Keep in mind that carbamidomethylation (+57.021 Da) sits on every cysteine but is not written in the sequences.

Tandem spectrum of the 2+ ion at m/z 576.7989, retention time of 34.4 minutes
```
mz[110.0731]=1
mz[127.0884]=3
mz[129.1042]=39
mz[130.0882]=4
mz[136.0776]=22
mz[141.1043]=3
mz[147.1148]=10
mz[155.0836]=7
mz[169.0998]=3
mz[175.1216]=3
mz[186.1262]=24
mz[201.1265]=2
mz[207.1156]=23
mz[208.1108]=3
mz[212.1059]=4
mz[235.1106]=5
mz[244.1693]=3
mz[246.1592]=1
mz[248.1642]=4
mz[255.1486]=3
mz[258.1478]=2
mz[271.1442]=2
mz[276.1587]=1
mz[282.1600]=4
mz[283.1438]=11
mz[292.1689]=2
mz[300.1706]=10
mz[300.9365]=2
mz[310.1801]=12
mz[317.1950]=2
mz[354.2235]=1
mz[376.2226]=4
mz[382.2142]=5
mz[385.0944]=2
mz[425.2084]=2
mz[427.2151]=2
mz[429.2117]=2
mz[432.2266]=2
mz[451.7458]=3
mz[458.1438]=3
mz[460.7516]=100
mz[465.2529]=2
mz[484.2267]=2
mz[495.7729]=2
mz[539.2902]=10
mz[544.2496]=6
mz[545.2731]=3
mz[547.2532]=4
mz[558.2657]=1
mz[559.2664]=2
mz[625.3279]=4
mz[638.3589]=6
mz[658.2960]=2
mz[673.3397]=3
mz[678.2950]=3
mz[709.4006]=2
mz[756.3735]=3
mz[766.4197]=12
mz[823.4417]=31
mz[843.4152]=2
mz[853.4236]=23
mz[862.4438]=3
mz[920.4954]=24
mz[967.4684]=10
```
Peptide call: GKNPMSLDYK
How sure: secure, 99%
Modified residues: none
Bonds covered: 7 of 9
Precursor neutral mass: 1151.583 Da
Order not shown by the fragments: G1-K2, S6-L7
Fragment matches:
mz,ion
129.1042,y1-H2O
130.0882,y1-NH3
136.0776,immonium Y
147.1148,y1
169.0998,b2-NH3
186.1262,b2
282.1600,b3-H2O
283.1438,b3-NH3
292.1689,y2-H2O
300.1706,b3
310.1801,y2
425.2084,y3
427.2151,y7²⁺
544.2496,int(PMSLD)
625.3279,y5
756.3735,y6
843.4152,b8
853.4236,y7
967.4684,y8

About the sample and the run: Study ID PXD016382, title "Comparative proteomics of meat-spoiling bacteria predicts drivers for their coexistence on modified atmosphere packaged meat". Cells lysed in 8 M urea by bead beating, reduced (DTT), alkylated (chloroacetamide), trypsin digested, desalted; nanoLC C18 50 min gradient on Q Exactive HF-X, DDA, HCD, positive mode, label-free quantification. Sample details: material: bacterial cells; medium: meat simulation medium; time: exponential growth phase. The enzyme used for digestion was trypsin. For these measurements the instrument was Q Exactive HF-X and fragmentation was done by HCD.